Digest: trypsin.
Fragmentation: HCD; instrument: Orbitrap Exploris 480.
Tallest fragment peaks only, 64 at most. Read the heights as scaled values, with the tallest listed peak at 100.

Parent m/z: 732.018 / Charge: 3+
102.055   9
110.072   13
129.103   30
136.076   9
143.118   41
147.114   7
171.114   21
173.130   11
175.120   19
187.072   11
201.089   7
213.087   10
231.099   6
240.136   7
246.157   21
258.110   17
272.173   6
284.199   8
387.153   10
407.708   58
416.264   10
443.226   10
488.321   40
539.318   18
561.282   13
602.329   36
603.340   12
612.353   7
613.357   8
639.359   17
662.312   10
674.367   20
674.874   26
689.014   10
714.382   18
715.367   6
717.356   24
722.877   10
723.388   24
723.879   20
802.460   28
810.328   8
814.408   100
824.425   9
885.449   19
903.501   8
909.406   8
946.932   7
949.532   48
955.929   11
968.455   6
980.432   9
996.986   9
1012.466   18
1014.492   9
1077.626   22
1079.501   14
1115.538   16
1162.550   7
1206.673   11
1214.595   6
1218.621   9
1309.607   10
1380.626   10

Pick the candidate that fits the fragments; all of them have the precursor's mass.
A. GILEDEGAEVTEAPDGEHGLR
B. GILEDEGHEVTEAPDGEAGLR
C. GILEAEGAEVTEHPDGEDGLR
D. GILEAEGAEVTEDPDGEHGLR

GILEDEGHEVTEAPDGEAGLR, candidate B.

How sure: 0.99
Marked peaks: imm(E) (102.06); imm(H) (110.07); a2 (143.12); b2 (171.11); y1 (175.12); internal EA (201.09); internal PD (213.09); internal TE (231.10); b3 (284.20); y8++ (407.71); y4 (416.26); y9++ (443.23); y6 (602.33); y7 (717.36); y8 (814.41); y9 (885.45); y18-H2O++ (946.93); y18++ (955.93); b9 (980.43); y19++ (1012.47); y10 (1014.49); b10 (1079.50); y11 (1115.54); b11-H2O (1162.55); y12 (1214.60); b12 (1309.61); b13 (1380.63)
Probably co-isolated: DAAEKFKLWEAR/2 at m/z 732.39, with b2 (187.07); y2 (246.16); b3 (258.11); b4 (387.15); y4 (561.28); y5 (674.37); y6 (802.46); b8 (903.50); y7 (949.53); y8 (1077.63); y9 (1206.67); b10 (1218.62)